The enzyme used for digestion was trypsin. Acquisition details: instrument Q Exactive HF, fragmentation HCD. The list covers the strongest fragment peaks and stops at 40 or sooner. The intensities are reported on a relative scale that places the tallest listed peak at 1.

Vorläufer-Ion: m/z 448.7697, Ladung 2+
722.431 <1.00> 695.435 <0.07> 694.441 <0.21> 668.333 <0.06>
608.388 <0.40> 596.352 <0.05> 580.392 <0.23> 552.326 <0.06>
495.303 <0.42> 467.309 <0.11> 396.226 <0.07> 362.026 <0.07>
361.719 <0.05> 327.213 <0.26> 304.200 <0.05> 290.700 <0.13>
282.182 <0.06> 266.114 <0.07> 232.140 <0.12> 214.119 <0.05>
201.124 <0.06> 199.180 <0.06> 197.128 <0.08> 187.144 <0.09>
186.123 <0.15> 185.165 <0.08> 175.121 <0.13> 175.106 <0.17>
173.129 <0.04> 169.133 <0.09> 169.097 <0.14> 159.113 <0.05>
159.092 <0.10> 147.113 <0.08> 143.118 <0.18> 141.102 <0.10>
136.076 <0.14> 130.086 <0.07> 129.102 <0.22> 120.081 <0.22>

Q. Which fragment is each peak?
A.
141.102 internal-PA-CO
143.118 a2+
169.097 internal-PA
175.106 y2+
186.123 internal-NV-CO
214.119 internal-NV
282.182 internal-PAI
327.213 b3+
361.719 b7++
396.226 internal-PAIN
467.309 a5+
495.303 b5+
580.392 a6+
608.388 b6+
722.431 b7+

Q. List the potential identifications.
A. GIRPAINVG (95%)